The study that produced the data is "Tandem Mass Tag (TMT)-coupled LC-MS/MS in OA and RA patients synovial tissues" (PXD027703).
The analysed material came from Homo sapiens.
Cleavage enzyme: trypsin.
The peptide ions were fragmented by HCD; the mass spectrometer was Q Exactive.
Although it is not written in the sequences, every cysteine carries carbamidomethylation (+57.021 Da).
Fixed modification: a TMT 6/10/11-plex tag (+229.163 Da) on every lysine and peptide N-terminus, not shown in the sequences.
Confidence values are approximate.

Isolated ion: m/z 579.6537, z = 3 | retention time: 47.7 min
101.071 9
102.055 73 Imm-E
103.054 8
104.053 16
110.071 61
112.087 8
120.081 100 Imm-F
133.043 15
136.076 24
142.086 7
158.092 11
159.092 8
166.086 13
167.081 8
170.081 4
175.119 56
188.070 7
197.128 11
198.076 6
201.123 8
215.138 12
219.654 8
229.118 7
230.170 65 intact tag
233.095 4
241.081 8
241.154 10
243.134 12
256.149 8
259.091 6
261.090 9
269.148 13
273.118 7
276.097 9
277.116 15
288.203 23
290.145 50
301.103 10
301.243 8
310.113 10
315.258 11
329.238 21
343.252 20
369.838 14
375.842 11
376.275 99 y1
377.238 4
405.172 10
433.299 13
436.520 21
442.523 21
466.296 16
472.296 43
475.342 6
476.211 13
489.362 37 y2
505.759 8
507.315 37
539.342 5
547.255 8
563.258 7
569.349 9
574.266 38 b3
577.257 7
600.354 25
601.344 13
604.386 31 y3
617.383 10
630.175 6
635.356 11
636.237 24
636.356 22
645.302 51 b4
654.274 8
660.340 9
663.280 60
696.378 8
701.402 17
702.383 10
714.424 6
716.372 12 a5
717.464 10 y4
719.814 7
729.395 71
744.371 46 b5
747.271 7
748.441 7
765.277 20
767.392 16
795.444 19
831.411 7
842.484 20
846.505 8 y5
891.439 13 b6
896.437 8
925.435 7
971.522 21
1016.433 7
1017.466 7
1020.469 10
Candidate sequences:
- DNDAVFEIDIK - 0.99
Mods: only the fixed ones
Molecular formula: C72[13C]8H127N15[15N]2O25
Calculated monoisotopic mass: 1735.9398 Da
Precursor error: -0.3 ppm
Backbone bonds with an ion: 8 of 10
Measured neutral mass: 1735.939 Da
Apparently also in the isolation window: IEQEIEMEMK, charge 3, m/z 579.97; its peaks: b2 472.296, y2 507.315, b3 600.354, y3 636.356, b4 729.395, y4 767.392, b5 842.484, y5 896.437, b6 971.522